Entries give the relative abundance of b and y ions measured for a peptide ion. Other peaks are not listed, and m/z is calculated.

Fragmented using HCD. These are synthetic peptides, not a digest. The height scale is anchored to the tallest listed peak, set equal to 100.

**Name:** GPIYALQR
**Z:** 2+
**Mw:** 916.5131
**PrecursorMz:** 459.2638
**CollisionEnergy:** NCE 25
# M/Z, INTENSITY, annotation
155.081, 49, b2+
175.119, 5, y1+
268.166, 24, b3+
303.178, 6, y2+
325.685, 1, y5++
382.227, 3, y6++
416.262, 17, y3+
430.753, 13, y7++
487.299, 48, y4+
502.266, 4, b5+
615.350, 2, b6+
650.362, 100, y5+
763.446, 29, y6+
//

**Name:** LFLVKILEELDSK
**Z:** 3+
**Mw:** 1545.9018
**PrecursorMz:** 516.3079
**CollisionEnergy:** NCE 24
# M/Z, INTENSITY, annotation
234.145, 15, y2+
261.160, 30, b2+
537.806, 18, y9++
587.340, 15, y10++
643.882, 100, y11++
717.416, 46, y12++
720.341, 6, y6+
833.425, 5, y7+
946.509, 7, y8+
//

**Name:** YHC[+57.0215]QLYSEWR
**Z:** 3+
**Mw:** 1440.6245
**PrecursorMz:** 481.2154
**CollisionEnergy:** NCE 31
# M/Z, INTENSITY, annotation
175.119, 11, y1+
289.140, 1, y4++
295.113, 5, b4++
301.130, 25, b2+
351.655, 2, b5++
361.198, 37, y2+
370.672, 2, y5++
461.160, 16, b3+
490.241, 14, y3+
491.243, 2, y7++
577.273, 100, y4+
589.219, 48, b4+
639.788, 2, y9++
702.303, 32, b5+
740.336, 53, y5+
853.420, 2, y6+
865.366, 2, b6+
1141.510, 1, y8+
//

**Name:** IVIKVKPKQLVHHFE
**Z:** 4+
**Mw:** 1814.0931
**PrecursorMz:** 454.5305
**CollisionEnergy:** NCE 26
# M/Z, INTENSITY, annotation
148.060, 30, y1+
213.160, 16, b2+
285.127, 1, y4++
295.129, 9, y2+
341.255, 1, b6++
378.873, 3, y9+++
432.188, 5, y3+
454.594, 38, y11+++
497.293, 14, y12+++
507.664, 8, b13+++
517.858, 2, b9++
534.987, 100, y13+++
567.806, 11, y9++
568.010, 64, y14+++
569.247, 8, y4+
574.400, 2, b10++
631.854, 13, y10++
668.315, 3, y5+
681.388, 16, y11++
692.464, 6, b12++
745.436, 15, y12++
781.399, 1, y6+
//

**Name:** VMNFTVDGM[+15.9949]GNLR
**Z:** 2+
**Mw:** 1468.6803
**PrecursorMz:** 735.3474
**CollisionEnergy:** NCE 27
# M/Z, INTENSITY, annotation
175.119, 7, y1+
231.116, 29, b2+
345.159, 67, b3+
459.267, 16, y4+
492.228, 8, b4+
593.275, 14, b5+
620.293, 8, y11++
663.324, 37, y6+
685.813, 13, y12++
778.351, 86, y7+
877.420, 62, y8+
978.467, 100, y9+
1125.536, 39, y10+
1239.579, 50, y11+
//

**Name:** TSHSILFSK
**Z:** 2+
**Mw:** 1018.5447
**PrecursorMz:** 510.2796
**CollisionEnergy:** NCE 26
# M/Z, INTENSITY, annotation
147.113, 9, y1+
189.087, 7, b2+
234.145, 16, y2+
320.177, 1, b6++
326.146, 11, b3+
381.213, 11, y3+
413.178, 7, b4+
416.240, 100, y7++
459.756, 23, y8++
494.297, 13, y4+
526.262, 7, b5+
607.381, 9, y5+
639.346, 7, b6+
694.413, 35, y6+
786.414, 7, b7+
831.472, 15, y7+
873.446, 4, b8+
918.504, 1, y8+
//

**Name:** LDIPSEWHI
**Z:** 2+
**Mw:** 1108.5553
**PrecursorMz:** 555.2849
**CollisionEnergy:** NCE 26
# M/Z, INTENSITY, annotation
132.102, 11, y1+
229.118, 33, b2+
269.161, 12, y2+
342.202, 10, b3+
384.687, 36, y6++
441.229, 13, y7++
455.240, 8, y3+
671.315, 15, y5+
768.367, 100, y6+
881.452, 10, y7+
//

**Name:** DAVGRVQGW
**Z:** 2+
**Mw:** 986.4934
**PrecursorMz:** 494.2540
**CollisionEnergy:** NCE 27
# M/Z, INTENSITY, annotation
187.071, 49, b2+
205.097, 18, y1+
262.119, 37, y2+
286.140, 10, b3+
343.161, 1, b4+
363.698, 1, b7++
390.177, 3, y3+
392.209, 2, b8++
401.222, 41, y7++
436.741, 2, y8++
489.246, 1, y4+
499.262, 6, b5+
598.331, 9, b6+
645.347, 4, y5+
702.368, 100, y6+
726.389, 35, b7+
783.411, 16, b8+
801.437, 45, y7+
872.474, 1, y8+
//

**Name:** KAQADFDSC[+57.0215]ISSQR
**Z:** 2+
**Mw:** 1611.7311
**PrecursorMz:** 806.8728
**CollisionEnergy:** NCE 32
# M/Z, INTENSITY, annotation
175.119, 23, y1+
200.139, 15, b2+
303.178, 7, y2+
328.198, 18, b3+
390.210, 13, y3+
399.235, 16, b4+
477.242, 38, y4+
514.262, 32, b5+
590.326, 13, y5+
661.330, 8, b6+
707.307, 6, y12++
750.356, 18, y6+
776.357, 28, b7+
837.388, 100, y7+
952.415, 62, y8+
1023.420, 3, b9+
1099.484, 89, y9+
1136.504, 8, b10+
1214.511, 77, y10+
1285.548, 78, y11+
1413.606, 21, y12+
1484.643, 36, y13+
//

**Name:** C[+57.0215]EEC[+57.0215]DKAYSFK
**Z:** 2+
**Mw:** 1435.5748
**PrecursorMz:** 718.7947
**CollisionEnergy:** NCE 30
# M/Z, INTENSITY, annotation
147.113, 100, y1+
290.081, 91, b2+
294.181, 53, y2+
381.213, 48, y3+
419.123, 56, b3+
544.277, 38, y4+
579.154, 15, b4+
615.314, 54, y5+
743.409, 35, y6+
858.436, 19, y7+
893.313, 19, b7+
1018.466, 52, y8+
1056.376, 13, b8+
1147.509, 72, y9+
//